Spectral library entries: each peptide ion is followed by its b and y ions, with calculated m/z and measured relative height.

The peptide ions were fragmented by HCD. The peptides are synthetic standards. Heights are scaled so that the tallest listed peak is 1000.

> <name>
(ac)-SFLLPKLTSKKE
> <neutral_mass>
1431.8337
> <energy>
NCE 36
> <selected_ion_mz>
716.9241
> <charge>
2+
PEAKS
1157.693, 50 b10
1156.730, 40 y10
1043.646, 200 y9
930.562, 1000 y8
841.518, 40 b7
833.509, 70 y7
705.414, 120 y6
652.403, 50 y11(2+)
643.398, 50 b11(2+)
592.330, 130 y5
578.869, 20 y10(2+)
522.327, 50 y9(2+)
503.286, 60 b4
491.282, 90 y4
465.785, 170 y8(2+)
417.258, 40 y7(2+)
404.250, 90 y3
390.202, 960 b3
277.118, 570 b2
276.155, 290 y2
148.060, 20 y1
$$$$

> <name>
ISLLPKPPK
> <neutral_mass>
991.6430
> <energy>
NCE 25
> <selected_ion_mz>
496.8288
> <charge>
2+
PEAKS
879.566, 190 y8
792.534, 240 y7
749.492, 20 b7
679.450, 230 y6
566.366, 1000 y5
469.313, 20 y4
440.287, 250 y8(2+)
427.292, 170 b4
423.776, 10 b8(2+)
396.771, 170 y7(2+)
341.218, 280 y3
340.229, 30 y6(2+)
314.207, 360 b3
283.687, 30 y5(2+)
244.166, 20 y2
201.123, 200 b2
147.113, 40 y1
$$$$

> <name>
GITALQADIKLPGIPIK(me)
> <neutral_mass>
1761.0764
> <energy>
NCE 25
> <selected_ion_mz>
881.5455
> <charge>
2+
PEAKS
1419.893, 100 y13
1391.826, 380 b14
1306.809, 390 y12
1178.751, 660 y11
1124.667, 670 b11
1107.714, 500 y10
992.687, 390 y9
883.488, 220 b9
879.603, 410 y8
796.493, 490 y15(2+)
770.404, 280 b8
751.508, 580 y7
745.969, 320 y14(2+)
710.450, 260 y13(2+)
655.377, 90 b7
653.908, 260 y12(2+)
638.424, 1000 y6
584.340, 70 b6
456.282, 390 b5
371.265, 740 y3
343.198, 210 b4
161.128, 40 y1
$$$$